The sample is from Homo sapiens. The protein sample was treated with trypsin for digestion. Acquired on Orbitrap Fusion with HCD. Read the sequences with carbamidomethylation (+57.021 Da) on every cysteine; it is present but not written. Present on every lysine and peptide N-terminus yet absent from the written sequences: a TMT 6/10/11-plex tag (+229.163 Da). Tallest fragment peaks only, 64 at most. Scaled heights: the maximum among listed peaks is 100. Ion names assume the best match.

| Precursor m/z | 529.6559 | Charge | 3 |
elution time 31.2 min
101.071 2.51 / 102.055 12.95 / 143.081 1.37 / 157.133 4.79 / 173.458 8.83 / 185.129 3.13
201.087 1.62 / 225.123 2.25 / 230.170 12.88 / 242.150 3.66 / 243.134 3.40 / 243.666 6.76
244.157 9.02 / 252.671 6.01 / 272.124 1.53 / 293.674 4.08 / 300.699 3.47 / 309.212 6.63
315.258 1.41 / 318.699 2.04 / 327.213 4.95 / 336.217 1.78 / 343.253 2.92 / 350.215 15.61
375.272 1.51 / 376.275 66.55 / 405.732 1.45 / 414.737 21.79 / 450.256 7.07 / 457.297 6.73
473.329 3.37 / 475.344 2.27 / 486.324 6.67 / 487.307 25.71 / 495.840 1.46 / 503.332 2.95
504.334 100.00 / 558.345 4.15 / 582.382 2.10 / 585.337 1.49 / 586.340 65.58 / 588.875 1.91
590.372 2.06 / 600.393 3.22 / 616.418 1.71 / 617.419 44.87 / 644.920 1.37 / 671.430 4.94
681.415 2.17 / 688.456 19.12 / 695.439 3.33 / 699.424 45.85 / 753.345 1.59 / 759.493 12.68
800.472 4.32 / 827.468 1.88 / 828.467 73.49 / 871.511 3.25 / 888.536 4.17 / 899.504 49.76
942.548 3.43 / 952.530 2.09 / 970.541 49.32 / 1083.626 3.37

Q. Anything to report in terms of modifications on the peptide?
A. Negative.

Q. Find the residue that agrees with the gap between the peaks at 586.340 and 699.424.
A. With a residue mass of 113.084, leucine or isoleucine (L/I) matches the gap of 113.084.

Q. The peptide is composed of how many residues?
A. Residue count: 10.

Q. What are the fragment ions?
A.
y1 +K: 376.275
y2 +Q: 504.334
y2++: 252.671
y3 +L: 617.419
y3++: 309.212
y4 +A: 688.456
y5 +A: 759.493
y6 +E: 888.536
b1 +I: 343.253
b2 +N: 457.297
b3 +E: 586.340
b4 +L: 699.424
b5 +E: 828.467
b6 +A: 899.504
b7 +A: 970.541
b8 +L: 1083.626
y2-H2O: 486.324
y2-NH3: 487.307
y2-NH3++: 244.157
y3-NH3: 600.393
y3-NH3++: 300.699
y4-NH3: 671.430
y4-NH3++: 336.217
y6-NH3: 871.511
b4-H2O: 681.415
b7-H2O: 952.530
a1: 315.258
a3: 558.345
a5: 800.472
a7: 942.548
int AA: 143.081
int AL-CO: 157.133
int AL: 185.129
int EA: 201.087
int EL-H2O: 225.123
int LQ: 242.150
int EL: 243.134
int EAA: 272.124
imm(Q): 101.071
imm(E): 102.055
tag ion: 230.170

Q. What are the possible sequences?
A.
1) INELEAALQK	99%

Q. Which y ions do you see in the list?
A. y1, y2, y3, y4, y5 and y6.